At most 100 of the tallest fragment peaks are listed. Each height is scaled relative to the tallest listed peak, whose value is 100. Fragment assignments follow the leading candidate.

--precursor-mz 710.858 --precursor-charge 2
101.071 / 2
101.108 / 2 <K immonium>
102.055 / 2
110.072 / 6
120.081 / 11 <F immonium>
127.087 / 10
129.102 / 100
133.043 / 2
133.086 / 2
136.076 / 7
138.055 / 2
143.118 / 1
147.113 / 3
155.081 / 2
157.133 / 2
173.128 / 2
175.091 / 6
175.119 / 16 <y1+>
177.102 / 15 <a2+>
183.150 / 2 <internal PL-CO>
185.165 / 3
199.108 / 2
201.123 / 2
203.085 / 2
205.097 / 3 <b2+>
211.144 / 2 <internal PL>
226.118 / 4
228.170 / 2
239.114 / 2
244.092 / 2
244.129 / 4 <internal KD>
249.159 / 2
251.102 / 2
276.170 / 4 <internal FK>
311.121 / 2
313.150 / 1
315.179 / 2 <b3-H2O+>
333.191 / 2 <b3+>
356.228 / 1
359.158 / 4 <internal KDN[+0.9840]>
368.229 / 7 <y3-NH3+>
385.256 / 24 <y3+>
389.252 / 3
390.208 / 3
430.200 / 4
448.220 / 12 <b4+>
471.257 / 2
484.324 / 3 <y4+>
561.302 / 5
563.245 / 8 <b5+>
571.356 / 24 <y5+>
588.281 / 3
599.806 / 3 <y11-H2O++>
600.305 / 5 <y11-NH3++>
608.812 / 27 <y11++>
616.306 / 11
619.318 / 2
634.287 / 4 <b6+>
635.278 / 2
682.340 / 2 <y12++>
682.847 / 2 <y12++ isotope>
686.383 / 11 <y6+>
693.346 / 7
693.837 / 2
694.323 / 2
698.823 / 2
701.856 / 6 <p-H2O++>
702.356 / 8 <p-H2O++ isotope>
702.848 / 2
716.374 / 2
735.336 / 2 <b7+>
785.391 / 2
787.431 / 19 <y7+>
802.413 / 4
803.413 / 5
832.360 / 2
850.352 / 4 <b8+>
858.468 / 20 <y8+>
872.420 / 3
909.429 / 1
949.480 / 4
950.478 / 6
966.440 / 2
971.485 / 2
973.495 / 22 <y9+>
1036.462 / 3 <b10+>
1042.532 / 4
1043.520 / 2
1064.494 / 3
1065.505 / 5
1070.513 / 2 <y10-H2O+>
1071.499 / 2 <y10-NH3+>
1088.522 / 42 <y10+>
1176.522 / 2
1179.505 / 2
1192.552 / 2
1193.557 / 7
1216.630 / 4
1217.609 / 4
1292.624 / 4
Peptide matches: {"GFKDN[+0.9840]ATDSVPLR": "99%"}
Molecular formula: C61H97N17O22
Theoretical neutral mass: 1419.6994 Da
Explained intensity: 53%
Bonds covered: 11 of 12
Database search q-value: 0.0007
Observed mass: 1419.701 Da

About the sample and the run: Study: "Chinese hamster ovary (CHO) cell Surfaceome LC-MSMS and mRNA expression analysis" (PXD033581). Sample: Cricetulus griseus. Experimental condition: strain: CHO cells; material: cells; extract: cell surface capture N-glycopeptides (biotin hydrazide, streptavidin, PNGaseF release). The proteins underwent trypsin digestion. Acquisition was done on Q Exactive HF-X.